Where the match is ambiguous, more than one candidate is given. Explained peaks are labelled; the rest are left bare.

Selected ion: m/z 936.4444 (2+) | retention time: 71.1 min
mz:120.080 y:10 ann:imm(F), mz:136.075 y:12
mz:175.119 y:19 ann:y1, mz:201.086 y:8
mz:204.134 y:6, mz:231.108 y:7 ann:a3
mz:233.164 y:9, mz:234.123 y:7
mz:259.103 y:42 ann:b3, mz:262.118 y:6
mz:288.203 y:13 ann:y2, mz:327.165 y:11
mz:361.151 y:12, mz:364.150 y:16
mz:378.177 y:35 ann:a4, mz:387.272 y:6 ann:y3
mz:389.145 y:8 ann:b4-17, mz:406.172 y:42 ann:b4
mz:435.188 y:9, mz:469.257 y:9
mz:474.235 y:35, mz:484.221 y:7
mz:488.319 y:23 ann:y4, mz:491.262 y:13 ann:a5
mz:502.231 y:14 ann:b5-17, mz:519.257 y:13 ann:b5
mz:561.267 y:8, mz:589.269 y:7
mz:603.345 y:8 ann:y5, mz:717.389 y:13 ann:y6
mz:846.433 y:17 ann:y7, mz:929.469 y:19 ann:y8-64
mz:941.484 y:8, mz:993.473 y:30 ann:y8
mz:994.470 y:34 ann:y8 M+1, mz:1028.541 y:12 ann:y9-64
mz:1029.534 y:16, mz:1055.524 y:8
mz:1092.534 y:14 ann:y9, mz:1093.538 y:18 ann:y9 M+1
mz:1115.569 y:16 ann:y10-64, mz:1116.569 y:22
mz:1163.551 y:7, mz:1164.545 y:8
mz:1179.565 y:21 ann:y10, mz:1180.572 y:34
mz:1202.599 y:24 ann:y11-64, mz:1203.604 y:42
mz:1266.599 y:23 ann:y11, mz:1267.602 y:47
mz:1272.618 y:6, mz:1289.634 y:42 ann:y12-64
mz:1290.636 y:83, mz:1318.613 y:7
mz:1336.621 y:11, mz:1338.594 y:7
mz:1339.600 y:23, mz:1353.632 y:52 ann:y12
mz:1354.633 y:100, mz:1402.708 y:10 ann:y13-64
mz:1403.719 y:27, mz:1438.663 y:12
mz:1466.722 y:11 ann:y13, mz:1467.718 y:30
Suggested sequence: SGNFLSSSVM[Oxidation]ENDTVLR, probability 0.99
Elemental formula: C77H126N22O30S; Calculated monoisotopic mass: 1870.8731 Da; Share of listed intensity explained: 48%; Cleavages seen: 14 of 16; Protein match: glutamate synthase (ferredoxin) (KIW84_032656, A0A9D4XTP6); Neutral mass: 1870.874 Da; Order not fixed by the main ion series: S1-N3

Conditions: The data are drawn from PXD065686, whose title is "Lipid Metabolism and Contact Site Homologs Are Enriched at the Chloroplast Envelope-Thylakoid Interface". The sample material stems from Lathyrus oleraceus. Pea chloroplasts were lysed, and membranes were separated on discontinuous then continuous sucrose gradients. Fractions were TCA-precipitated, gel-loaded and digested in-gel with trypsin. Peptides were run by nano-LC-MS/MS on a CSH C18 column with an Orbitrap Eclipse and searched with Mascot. The sample: material: chloroplast membrane fraction; extract: sucrose gradient membrane fraction, in-gel tryptic digest. The protease used was trypsin. The mass spectrometer used for acquisition was Orbitrap Eclipse.